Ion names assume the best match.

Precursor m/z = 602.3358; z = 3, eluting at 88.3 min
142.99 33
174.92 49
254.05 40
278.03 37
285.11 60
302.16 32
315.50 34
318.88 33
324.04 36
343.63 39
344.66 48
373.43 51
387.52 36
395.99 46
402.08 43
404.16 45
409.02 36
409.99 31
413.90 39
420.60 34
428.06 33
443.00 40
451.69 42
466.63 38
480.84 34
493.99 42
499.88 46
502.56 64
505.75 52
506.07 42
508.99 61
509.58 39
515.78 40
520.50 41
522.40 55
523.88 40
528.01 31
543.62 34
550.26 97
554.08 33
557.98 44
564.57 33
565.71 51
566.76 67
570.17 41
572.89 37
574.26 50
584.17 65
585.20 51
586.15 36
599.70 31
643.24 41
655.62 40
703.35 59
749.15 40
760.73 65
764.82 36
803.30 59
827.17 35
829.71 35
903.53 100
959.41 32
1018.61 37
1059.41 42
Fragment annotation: 142.99: b2(2+); 285.11: b2; 404.16: y4; 451.69: b9(2+); 550.26: b5; 574.26: y6; 703.35: y7; 803.30: b8; 1059.41: y11
ID: QRPPAPVGVAEEAVISGK (prob. 0.95)
Modified residues: none
Elemental formula: C79H133N23O25
Calculated monoisotopic mass: 1803.9843 Da
Error: +0.7 ppm
Explained intensity: 17%
Bonds covered: 8 of 17
Protein's organism: Cupriavidus necator
Neutral mass: 1803.986 Da
Specificity: one end was not made by the enzyme

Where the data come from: Origin (species): Cupriavidus necator H16. Recorded for this sample: strain: H16 (ATCC 17699); material: cell pellet; medium: defined minimal medium DSM 55 modified. Protein digestion was performed with trypsin. Instrument of acquisition: Orbitrap Fusion Lumos. Fragment tolerance: 0.5 m/z.